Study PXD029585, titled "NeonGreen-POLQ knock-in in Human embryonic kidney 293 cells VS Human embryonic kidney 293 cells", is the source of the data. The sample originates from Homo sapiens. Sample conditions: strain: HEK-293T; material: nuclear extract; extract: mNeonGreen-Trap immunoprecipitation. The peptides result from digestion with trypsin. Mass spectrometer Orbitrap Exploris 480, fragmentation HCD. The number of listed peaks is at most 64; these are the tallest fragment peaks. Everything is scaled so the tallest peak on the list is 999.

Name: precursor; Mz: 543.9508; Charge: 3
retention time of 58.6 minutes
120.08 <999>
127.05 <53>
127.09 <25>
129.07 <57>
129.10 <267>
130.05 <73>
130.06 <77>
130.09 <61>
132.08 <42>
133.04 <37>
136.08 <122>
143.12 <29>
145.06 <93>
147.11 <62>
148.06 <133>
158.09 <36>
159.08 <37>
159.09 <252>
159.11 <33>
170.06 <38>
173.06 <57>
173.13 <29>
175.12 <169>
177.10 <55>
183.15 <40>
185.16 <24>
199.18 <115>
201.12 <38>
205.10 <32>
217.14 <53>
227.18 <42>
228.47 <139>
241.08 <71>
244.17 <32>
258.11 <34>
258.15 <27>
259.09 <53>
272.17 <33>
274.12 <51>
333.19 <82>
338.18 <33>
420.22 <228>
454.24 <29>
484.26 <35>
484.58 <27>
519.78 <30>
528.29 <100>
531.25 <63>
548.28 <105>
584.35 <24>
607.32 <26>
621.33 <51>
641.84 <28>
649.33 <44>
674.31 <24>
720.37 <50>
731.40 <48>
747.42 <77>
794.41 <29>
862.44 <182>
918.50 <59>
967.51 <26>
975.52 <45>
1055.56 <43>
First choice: KLFSQNTVHWLQE [90%]
Formula: C75H112N20O21; Explained intensity: 36%; Protein's organism: Homo sapiens; Measured neutral mass: 1628.831 Da
Peak assignments:
120.08,immonium F
159.09,immonium W
148.06,y1
528.29,b9^2
130.05,y1-18
918.50,b8
259.09,y2-17
621.33,b10^2
1055.56,b9
258.11,y2-18
338.18,int. TVH
519.78,b9-17^2